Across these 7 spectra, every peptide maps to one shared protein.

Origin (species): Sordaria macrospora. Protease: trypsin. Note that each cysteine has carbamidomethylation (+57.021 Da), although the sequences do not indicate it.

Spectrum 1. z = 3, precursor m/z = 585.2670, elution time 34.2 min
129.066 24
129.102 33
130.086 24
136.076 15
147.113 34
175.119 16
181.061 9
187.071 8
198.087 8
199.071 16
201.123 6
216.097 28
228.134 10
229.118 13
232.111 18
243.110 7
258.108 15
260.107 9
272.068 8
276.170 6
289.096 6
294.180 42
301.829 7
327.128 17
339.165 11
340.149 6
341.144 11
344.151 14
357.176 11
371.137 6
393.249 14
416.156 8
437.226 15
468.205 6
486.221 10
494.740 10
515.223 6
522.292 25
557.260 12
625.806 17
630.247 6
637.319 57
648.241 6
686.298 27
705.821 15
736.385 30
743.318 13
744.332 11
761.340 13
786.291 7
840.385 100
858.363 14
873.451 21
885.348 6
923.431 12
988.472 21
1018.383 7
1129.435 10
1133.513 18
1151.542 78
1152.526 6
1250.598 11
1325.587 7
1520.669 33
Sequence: TNQCVYDHVN(deam)EVFK
Estimated probability: 99%
Peak assignments: y1 147.113, y2 294.180, y3 393.249, y4 522.292, y5 637.319, y6 736.385, y7 873.451, y7++ 437.226, y8 988.472, y8++ 494.740, y9 1151.542, y10 1250.598, y10++ 625.806, y11++ 705.821, b2 216.097, y1-H2O 129.102, y1-NH3 130.086, y2-H2O 276.170, y12-H2O 1520.669, y12-NH3++ 761.340, b2-H2O 198.087, b2-NH3 199.071, b3-NH3 327.128, int EV-CO 201.123, int EV 229.118, int CV-CO 232.111, int NQ 243.110, int CV 260.107, int QC 289.096, int YDH 416.156, int VYDH 515.223, immonium Y 136.076

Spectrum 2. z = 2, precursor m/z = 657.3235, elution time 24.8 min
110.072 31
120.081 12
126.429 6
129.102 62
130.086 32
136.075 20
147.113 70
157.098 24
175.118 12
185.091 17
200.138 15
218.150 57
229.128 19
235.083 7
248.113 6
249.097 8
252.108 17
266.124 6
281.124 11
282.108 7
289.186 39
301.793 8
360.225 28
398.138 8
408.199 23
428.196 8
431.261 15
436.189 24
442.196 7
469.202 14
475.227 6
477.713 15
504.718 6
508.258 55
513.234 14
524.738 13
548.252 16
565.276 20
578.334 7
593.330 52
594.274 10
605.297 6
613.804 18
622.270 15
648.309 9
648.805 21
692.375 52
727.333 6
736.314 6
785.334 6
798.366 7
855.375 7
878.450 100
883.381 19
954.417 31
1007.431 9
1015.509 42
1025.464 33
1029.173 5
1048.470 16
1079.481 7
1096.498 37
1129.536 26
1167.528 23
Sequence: SPNHWNFAAAAK
Estimated probability: 99%
Peak assignments: y1 147.113, y2 218.150, y3 289.186, y4 360.225, y5 431.261, y6 578.334, y7 692.375, y8 878.450, y9 1015.509, y9++ 508.258, y10 1129.536, y10++ 565.276, y11++ 613.804, b2 185.091, b4 436.189, b5 622.270, b6 736.314, b7 883.381, b7++ 442.196, b8 954.417, b8++ 477.713, b9 1025.464, b9++ 513.234, b10 1096.498, b11 1167.528, y1-H2O 129.102, y1-NH3 130.086, y2-H2O 200.138, y11-NH3++ 605.297, b3-H2O 281.124, b3-NH3 282.108, b8-NH3++ 469.202, b9-H2O 1007.431, b9-NH3++ 504.718, b10-NH3 1079.481, a2 157.098, a4 408.199, a5 594.274, precursor-H2O++ 648.309, precursor-NH3++ 648.805, int NH 252.108, immonium H 110.072, immonium F 120.081

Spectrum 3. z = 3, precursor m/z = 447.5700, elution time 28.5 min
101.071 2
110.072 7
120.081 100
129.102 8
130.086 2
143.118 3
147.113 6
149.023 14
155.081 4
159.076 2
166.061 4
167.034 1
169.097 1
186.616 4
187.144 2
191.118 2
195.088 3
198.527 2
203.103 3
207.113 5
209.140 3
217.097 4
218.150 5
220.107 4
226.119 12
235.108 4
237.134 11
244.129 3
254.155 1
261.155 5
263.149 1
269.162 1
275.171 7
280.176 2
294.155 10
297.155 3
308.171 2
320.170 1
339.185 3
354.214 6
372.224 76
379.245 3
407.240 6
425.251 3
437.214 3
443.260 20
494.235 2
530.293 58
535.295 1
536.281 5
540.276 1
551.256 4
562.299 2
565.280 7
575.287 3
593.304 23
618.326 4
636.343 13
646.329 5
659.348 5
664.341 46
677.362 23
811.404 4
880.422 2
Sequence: VHGIEGAFSAPGAK
Estimated probability: 99%
Peak assignments: y1 147.113, y2 218.150, y3 275.171, y4 372.224, y4++ 186.616, y5 443.260, y6 530.293, y7 677.362, y7++ 339.185, b2 237.134, b3 294.155, b4 407.240, b5 536.281, b6 593.304, b6++ 297.155, b7 664.341, b8 811.404, y1-H2O 129.102, y1-NH3 130.086, y4-H2O 354.214, y7-H2O 659.348, b6-H2O 575.287, b7-H2O 646.329, b9-H2O 880.422, a2 209.140, a4 379.245, a7 636.343, int PG 155.081, int SA 159.076, int AP 169.097, int HG 195.088, int FS-CO 207.113, int FS-H2O 217.097, int APG 226.119, int FS 235.108, int HGI 308.171, int HGIE 437.214, immonium H 110.072, immonium F 120.081

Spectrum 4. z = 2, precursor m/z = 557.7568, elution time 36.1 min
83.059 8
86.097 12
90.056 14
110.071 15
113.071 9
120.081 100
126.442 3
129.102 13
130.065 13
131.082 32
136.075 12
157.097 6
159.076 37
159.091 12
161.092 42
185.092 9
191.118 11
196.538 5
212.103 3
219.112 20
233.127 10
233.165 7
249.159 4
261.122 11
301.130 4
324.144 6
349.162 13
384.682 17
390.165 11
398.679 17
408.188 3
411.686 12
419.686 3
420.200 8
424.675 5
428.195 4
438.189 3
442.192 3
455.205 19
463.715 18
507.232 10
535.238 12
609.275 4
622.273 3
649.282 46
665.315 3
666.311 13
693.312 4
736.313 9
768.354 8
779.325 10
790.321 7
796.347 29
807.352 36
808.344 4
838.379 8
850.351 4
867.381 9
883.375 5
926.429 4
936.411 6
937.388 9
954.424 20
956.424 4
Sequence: ASPNHWNFAA
Estimated probability: 99%
Peak assignments: y1 90.056, y2 161.092, b2 159.076, b5 507.232, b6 693.312, b7 807.352, b8 954.424, b7-NH3 790.321, b8-H2O 936.411, b8-NH3 937.388, a2 131.082, a6 665.315, a8 926.429, int SP-CO 157.097, int SP 185.092, int FA-CO 191.118, int PN 212.103, int FA 219.112, int WN 301.130, int HW 324.144, int PNH 349.162, int NHW 438.189, int PNHW 535.238, int PNHWN 649.282, immonium H 110.071, immonium F 120.081, immonium W 159.091

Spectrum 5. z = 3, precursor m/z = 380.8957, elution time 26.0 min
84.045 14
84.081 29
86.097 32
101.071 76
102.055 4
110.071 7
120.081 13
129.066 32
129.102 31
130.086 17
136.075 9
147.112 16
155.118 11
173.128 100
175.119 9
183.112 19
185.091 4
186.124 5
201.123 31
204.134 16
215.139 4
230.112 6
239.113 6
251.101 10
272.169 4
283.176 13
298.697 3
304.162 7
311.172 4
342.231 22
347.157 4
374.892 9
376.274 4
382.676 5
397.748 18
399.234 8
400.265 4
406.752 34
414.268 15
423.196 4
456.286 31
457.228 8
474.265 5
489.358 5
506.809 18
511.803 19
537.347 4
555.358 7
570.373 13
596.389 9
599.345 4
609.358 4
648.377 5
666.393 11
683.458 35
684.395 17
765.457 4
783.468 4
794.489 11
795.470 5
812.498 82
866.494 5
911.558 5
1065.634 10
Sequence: GATVELRPLGK
Estimated probability: 99%
Peak assignments: y1 147.112, y2 204.134, y4 414.268, y5 570.373, y6 683.458, y6++ 342.231, y7 812.498, y7++ 406.752, y8 911.558, y8++ 456.286, y9++ 506.809, b2 129.066, b3 230.112, y1-H2O 129.102, y1-NH3 130.086, y2-H2O 186.124, y7-H2O 794.489, y7-NH3 795.470, y7-H2O++ 397.748, y10-H2O 1065.634, b4-H2O 311.172, a2 101.071, precursor-H2O+++ 374.892, int TV-CO 173.128, int TV-H2O 183.112, int TV 201.123, int ELR 399.234, immonium E-H2O 84.045, immonium K-NH3 84.081, immonium L/I 86.097, immonium E 102.055

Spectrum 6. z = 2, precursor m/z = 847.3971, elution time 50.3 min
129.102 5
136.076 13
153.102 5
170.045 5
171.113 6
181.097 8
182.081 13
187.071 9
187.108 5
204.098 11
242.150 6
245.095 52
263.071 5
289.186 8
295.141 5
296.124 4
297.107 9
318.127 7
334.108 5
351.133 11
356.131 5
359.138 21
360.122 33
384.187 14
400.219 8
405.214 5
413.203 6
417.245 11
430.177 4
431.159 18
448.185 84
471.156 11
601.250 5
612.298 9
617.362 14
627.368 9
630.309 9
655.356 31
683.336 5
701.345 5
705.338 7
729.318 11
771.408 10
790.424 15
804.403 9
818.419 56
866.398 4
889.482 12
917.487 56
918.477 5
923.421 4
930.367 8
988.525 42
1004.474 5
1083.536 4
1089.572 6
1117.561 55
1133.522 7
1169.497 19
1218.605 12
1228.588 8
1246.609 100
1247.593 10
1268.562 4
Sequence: LGAYLHYVAEEPM(ox)NA
Estimated probability: 99%
Peak assignments: y2 204.098, y3 351.133, y4 448.185, b2 171.113, b3 242.150, b4 405.214, b6 655.356, b7 818.419, b8 917.487, b9 988.525, b10 1117.561, b11 1246.609, y2-NH3 187.071, y3-NH3 334.108, y4-CH4SO 384.187, y4-H2O 430.177, y4-NH3 431.159, b2-H2O 153.102, a7 790.424, a10 1089.572, int PM(ox) 245.095, int PM(ox)N 359.138, immonium Y 136.076

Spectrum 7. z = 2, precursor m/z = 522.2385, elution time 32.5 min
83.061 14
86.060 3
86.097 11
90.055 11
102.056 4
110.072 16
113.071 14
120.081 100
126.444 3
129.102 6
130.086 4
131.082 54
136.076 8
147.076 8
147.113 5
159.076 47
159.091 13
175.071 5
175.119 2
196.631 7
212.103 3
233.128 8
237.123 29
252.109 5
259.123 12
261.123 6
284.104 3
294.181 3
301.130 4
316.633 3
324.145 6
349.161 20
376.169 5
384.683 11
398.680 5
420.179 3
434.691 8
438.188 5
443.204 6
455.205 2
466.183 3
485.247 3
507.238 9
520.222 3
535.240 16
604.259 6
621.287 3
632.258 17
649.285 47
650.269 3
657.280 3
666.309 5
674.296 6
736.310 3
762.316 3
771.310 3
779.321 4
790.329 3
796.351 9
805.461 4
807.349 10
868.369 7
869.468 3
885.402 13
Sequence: ASPNHWNFA
Estimated probability: 95%
Peak assignments: y1 90.055, y2 237.123, y5 674.296, y7 885.402, y7++ 443.204, b2 159.076, b5 507.238, b7 807.349, y4-NH3 520.222, y5-NH3 657.280, y6-NH3 771.310, y7-NH3 868.369, y7-NH3++ 434.691, b7-NH3 790.329, a2 131.082, int PN 212.103, int NH 252.109, int WN 301.130, int HW 324.145, int PNH 349.161, int NHW 438.188, int PNHW 535.240, int PNHWN 649.285, int PNHWNF 796.351, immonium H 110.072, immonium F 120.081, immonium W 159.091

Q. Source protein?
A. Peptidase M20 dimerisation domain-containing protein (SMACR_06937, A0A8S8ZS56).

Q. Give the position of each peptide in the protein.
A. GATVELRPLGK (114-124), VHGIEGAFSAPGAK (372-385), TNQCVYDHVNEVFK (409-422), ASPNHWNFA (443-451), ASPNHWNFAA (443-452), SPNHWNFAAAAK (444-455), LGAYLHYVAEEPMNA (519-533).

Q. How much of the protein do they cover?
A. 67 out of 533 residues (13%).